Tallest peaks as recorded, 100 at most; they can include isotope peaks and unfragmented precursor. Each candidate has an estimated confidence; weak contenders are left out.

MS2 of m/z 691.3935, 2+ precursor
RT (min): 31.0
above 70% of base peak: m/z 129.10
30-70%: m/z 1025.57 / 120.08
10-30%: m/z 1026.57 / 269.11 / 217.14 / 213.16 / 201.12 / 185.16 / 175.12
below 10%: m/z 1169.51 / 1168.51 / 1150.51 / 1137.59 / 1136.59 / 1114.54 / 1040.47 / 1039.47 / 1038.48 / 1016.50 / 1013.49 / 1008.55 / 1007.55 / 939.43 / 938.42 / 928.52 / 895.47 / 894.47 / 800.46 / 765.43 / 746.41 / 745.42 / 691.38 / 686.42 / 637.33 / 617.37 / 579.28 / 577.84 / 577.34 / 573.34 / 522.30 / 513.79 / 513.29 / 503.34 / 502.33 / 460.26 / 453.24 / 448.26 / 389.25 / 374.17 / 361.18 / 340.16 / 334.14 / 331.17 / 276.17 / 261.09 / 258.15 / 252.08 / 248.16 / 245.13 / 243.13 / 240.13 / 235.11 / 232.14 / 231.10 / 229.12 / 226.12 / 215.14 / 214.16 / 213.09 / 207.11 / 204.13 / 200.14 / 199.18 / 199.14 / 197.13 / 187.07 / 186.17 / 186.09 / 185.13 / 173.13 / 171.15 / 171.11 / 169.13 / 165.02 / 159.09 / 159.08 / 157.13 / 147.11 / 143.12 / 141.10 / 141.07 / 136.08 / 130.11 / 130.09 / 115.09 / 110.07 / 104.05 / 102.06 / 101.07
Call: DIKPQNILVDAR, 0.99
Modifications: none; Molecular formula: C60H104N18O19; Mass error: -0.0 ppm; Intensity explained: 23%; Backbone bonds with an ion: 9 of 11; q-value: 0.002; From protein: Protein kinase domain-containing protein (PCOR1329_LOCUS23009, A0ABN9RXM2); Observed mass: 1380.772 Da; Order not fixed by the main ion series: D1-I2, D10-A11
Annotated peaks: y1 175.12, y3 361.18, y4 460.26, y5 573.34, y6 686.42, y7 800.46, y8 928.52, y9 1025.57, y9²⁺ 513.29, y10²⁺ 577.34, b2 229.12, a2 201.12, internal PQN 340.16, internal PQNI 453.24, imm(Q) 101.07, y9²⁺ 13C 513.79, y10²⁺ 13C 577.84, y9 13C 1026.57

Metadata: Source species: Prorocentrum donghaiense. The sample: material: cells (field phytoplankton); setting: coastal sea, dinoflagellate bloom area; extract: tryptic peptides, high-pH reversed-phase fraction. Proteolytic enzyme: trypsin. Note that the data were acquired on Q Exactive HF with HCD fragmentation.